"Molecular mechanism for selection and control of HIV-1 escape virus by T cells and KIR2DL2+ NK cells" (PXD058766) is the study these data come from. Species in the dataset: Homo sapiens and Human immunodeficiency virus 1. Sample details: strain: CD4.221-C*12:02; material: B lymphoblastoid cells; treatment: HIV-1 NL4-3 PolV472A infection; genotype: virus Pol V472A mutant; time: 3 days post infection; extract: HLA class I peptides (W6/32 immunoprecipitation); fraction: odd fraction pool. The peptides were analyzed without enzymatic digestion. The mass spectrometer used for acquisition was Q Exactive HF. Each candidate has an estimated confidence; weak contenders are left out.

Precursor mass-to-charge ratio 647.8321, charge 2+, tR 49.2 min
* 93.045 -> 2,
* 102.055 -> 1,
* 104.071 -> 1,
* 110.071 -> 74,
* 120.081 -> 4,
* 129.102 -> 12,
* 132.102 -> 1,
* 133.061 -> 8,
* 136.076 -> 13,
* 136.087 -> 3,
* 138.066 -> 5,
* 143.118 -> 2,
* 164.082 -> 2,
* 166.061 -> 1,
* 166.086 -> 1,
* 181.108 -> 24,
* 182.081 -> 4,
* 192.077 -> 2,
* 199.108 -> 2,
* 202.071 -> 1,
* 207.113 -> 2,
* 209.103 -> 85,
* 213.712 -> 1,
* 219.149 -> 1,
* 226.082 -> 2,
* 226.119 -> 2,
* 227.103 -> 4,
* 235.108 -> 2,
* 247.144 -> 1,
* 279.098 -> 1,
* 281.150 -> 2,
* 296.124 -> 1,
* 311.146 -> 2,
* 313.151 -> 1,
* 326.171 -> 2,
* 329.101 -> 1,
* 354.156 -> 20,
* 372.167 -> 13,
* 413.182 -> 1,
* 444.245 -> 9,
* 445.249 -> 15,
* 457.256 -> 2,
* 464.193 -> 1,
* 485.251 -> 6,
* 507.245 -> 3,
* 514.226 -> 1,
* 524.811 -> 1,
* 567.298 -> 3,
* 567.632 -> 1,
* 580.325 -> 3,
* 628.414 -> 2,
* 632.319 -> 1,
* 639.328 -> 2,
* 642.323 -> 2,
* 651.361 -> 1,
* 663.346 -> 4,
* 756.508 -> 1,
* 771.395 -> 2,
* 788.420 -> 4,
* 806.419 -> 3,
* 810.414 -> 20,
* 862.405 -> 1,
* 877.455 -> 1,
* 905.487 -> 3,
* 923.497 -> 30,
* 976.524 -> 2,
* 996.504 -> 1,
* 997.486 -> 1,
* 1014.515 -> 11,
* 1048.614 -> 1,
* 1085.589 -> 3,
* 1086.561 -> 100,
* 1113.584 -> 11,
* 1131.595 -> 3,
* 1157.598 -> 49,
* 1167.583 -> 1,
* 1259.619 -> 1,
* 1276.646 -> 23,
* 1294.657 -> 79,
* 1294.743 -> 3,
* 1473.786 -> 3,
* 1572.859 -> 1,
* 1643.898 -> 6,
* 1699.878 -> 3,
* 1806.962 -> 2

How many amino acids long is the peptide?
It has 10 residues.

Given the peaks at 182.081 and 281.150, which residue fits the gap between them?
The match is valine (V): gap 99.069, residue mass 99.068.

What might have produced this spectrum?
HAYIFRPEVY (prob. 99%)

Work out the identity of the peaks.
{"E immonium": 102.055, "H immonium": 110.071, "F immonium": 120.081, "Y immonium": 136.076, "a2": 181.108, "y1": 182.081, "internal-PE-CO": 199.108, "internal-AY-CO": 207.113, "b2": 209.103, "internal-PE": 227.103, "internal-AY": 235.108, "y2": 281.150, "internal-PEV": 326.171, "b3-H2O": 354.156, "b3": 372.167, "a4": 457.256, "b4": 485.251, "y4": 507.245, "internal-YIFR": 580.325, "b5": 632.319, "y5": 663.346, "b6-NH3": 771.395, "b6": 788.420, "y6": 810.414, "y7-H2O": 905.487, "y7": 923.497, "b8-H2O": 996.504, "b8-NH3": 997.486, "b8": 1014.515, "a9": 1085.589, "y8": 1086.561, "b9": 1113.584, "y9": 1157.598, "precursor": 1294.657}

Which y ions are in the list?
y1, y2, y4, y5, y6, y7, y8 and y9.